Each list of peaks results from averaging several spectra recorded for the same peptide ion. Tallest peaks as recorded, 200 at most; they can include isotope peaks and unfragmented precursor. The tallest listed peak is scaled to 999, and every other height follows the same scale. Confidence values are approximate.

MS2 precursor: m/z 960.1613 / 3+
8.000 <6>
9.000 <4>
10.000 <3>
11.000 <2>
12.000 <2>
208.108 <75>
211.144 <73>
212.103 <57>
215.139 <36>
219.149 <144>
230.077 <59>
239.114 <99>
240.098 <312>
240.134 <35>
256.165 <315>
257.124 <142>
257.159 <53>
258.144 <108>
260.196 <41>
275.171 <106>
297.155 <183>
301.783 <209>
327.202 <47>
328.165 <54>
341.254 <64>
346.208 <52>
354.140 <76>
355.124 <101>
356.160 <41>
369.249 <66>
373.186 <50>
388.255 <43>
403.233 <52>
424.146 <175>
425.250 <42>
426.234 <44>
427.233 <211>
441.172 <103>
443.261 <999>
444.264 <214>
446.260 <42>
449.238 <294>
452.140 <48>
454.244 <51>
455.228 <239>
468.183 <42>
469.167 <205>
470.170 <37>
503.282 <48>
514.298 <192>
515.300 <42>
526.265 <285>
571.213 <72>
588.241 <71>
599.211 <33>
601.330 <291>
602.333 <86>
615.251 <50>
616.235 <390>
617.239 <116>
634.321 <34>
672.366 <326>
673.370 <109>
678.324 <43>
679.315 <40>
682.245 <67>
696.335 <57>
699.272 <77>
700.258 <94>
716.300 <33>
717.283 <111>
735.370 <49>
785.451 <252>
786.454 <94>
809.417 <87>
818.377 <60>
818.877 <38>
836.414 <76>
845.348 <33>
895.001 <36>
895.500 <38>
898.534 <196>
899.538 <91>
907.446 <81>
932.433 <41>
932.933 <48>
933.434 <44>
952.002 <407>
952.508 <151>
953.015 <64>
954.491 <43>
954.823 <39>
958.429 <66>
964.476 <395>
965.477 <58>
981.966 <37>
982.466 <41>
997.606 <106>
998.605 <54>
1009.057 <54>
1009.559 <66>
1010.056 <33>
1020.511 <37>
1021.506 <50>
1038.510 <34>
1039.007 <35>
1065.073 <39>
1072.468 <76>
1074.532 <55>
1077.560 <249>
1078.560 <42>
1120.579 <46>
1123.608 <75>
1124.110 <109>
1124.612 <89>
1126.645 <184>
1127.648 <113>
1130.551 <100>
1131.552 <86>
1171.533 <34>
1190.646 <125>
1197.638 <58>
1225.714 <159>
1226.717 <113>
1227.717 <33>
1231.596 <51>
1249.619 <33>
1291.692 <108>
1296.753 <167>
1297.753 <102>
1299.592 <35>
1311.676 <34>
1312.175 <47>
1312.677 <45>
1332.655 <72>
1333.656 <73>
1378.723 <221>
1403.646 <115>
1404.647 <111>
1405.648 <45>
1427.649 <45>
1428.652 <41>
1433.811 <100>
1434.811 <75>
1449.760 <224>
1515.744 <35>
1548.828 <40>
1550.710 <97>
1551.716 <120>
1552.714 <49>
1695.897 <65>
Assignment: QQDNFTQLDVQQHAVEVLLASAPAQK
ID confidence: almost certain, 99%
Lower-ranked matches: n/a
Formula: C125H200N36O42; Monoisotopic mass: 2877.4621 Da; Share of listed intensity explained: 52%; Bond coverage: 17 of 25; Species: Escherichia coli
Peak annotations:
mz,ion
230.077,int(DN)
239.114,b2-H2O
240.098,b2-NH3
240.134,int(APA)
257.124,b2
257.159,y2-H2O
258.144,y2-NH3
275.171,y2
297.155,int(PAQ)
346.208,y3
354.140,b3-H2O
355.124,b3-NH3
425.250,y4-H2O
426.234,y4-NH3
443.261,y4
444.264,y4 13C
468.183,b4-H2O
469.167,b4-NH3
470.170,b4-NH3 13C
514.298,y5
515.300,y5 13C
601.330,y6
602.333,y6 13C
615.251,b5-H2O
616.235,b5-NH3
617.239,b5-NH3 13C
672.366,y7
673.370,y7 13C
716.300,b6-H2O
717.283,b6-NH3
785.451,y8
786.454,y8 13C
818.377,b14-H2O²⁺
818.877,b14-H2O²⁺ 13C
845.348,b7-NH3
895.001,y17²⁺
895.500,y17²⁺ 13C
898.534,y9
899.538,y9 13C
932.433,b16-H2O²⁺
932.933,b16-H2O²⁺ 13C
933.434,b16-H2O²⁺ 13C2
954.491,precursor-NH3³⁺
954.823,precursor-NH3³⁺ 13C
958.429,b8-NH3
981.966,b17-H2O²⁺
982.466,b17-H2O²⁺ 13C
997.606,y10
998.605,y10 13C
1009.057,y19²⁺
1009.559,y19²⁺ 13C
1010.056,y19²⁺ 13C2
1038.510,b18-H2O²⁺
1039.007,b18-H2O²⁺ 13C
1072.468,b9-H2O
1123.608,y21²⁺
1124.110,y21²⁺ 13C
1124.612,y21²⁺ 13C2
1126.645,y11
1127.648,y11 13C
1171.533,b10-H2O
1225.714,y12
1226.717,y12 13C
1227.717,y12 13C2
1296.753,y13
1297.753,y13 13C
1299.592,b11-H2O
1311.676,y24²⁺
1312.175,y24²⁺ 13C
1312.677,y24²⁺ 13C2
1427.649,b12-H2O
1428.652,b12-H2O 13C
1433.811,y14
1434.811,y14 13C

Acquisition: Sample from Escherichia coli. For these spectra the fragmentation method was HCD.